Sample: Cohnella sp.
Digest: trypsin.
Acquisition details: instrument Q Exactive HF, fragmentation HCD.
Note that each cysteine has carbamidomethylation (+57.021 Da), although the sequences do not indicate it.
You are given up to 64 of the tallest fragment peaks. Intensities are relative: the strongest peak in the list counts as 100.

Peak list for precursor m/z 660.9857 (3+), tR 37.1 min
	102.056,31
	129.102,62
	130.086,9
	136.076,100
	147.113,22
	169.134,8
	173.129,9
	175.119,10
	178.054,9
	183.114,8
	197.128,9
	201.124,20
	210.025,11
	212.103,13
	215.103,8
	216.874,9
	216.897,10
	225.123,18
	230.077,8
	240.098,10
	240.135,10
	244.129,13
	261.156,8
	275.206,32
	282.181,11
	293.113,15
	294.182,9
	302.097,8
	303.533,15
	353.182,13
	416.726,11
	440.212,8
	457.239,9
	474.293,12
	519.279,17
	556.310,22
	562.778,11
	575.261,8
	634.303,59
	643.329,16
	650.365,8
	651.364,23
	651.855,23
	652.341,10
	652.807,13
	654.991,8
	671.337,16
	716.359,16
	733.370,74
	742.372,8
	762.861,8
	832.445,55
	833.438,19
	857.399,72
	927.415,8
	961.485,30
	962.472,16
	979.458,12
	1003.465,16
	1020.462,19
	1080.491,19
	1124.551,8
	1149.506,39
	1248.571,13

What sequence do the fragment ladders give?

Precursor: m/z 660.9857; charge: 3+; neutral mass: 1979.935 Da.

y ladder, read from the C-terminal end, beginning with water plus a proton (19.018):
y1 147.113: +128.095 = K
y2 275.206: +128.093 = K
y4 519.279: +244.073 = perhaps D + E, or M(+15.99) + P (order unknown)
y5 634.303: +115.024 = D
y6 733.370: +99.067 = V
y7 832.445: +99.075 = V
y8 961.485: +129.040 = E
y9 1124.551: +163.066 = Y
How far from the last y ion to MH+? 856.39 = a gap, not read here

b ladder, starting at 1.007 for a proton, read from the N-terminus:
b2 244.129: +243.122 = perhaps D + K, or R + S (order unknown)
b4 457.239: +213.110 = perhaps G + R, or N + V (order unknown)
b5 556.310: +99.071 = V
b6 671.337: +115.027 = D
b7 742.372: +71.035 = A
b8 857.399: +115.027 = D
b9 1020.462: +163.063 = Y
b10 1149.506: +129.044 = E
b11 1248.571: +99.065 = V

Putting the steps together: <gap 243.122><gap 213.110>VDADYEVVD<gap 244.073>KK. This is not a full sequence.

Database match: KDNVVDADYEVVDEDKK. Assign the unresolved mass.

The gap of 243.122 is KD, calculated 243.122.
The gap of 213.110 is NV, calculated 213.111.
The gap of 244.073 is ED, calculated 244.070.
Peptide mass: 1979.932 Da (calculated).

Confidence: 0.99
Peak assignments: 147.113 y_1, 275.206 y_2, 519.279 y_4, 634.303 y_5, 733.370 y_6, 832.445 y_7, 416.726 y_7++, 961.485 y_8, 1124.551 y_9, 562.778 y_9++, 762.861 y_13++, 244.129 b_2, 457.239 b_4, 556.310 b_5, 671.337 b_6, 742.372 b_7, 857.399 b_8, 1020.462 b_9, 1149.506 b_10, 575.261 b_10++, 1248.571 b_11, 129.102 y_1-H2O, 130.086 y_1-NH3, 440.212 b_4-NH3, 654.991 precursor-H2O+++, 215.103 internal-VD, 230.077 internal-DN, 293.113 internal-YE, 302.097 internal-DAD, 102.056 imm(E), 136.076 imm(Y)